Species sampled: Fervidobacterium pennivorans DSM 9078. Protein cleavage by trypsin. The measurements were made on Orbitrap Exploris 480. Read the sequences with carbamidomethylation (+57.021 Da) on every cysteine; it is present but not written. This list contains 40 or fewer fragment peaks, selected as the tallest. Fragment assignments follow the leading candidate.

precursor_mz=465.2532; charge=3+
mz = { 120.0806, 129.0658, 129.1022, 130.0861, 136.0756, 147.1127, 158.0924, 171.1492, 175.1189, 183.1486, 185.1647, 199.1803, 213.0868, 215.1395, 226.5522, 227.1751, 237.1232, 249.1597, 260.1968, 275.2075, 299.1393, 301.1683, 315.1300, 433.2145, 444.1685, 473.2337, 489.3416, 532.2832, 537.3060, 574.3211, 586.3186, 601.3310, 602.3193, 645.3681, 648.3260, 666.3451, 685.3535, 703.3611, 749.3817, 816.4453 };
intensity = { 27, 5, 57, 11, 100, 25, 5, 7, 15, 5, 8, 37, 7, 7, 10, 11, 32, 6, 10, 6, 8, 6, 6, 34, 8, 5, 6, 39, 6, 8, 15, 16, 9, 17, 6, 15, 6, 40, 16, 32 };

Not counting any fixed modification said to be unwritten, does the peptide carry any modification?
Negative.

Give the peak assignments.
175.1189 is y1 +R, 433.2145 is y4 +SNG, 532.2832 is y5 +V, 645.3681 is y6 +I, 473.2337 is b5, 237.1232 is b5++, 586.3186 is b6 +I, 749.3817 is b7 +Y, 158.0924 is y1-NH3, 129.0658 is internal GA, 136.0756 is imm Y

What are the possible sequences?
{"SKGAEIYIVSNGR": 0.99}

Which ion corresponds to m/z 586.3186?
That peak, m/z 586.3186, is b6: the first 6 residues (SKGAEI), charge 1+.

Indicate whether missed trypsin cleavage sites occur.
1 missed: after K2.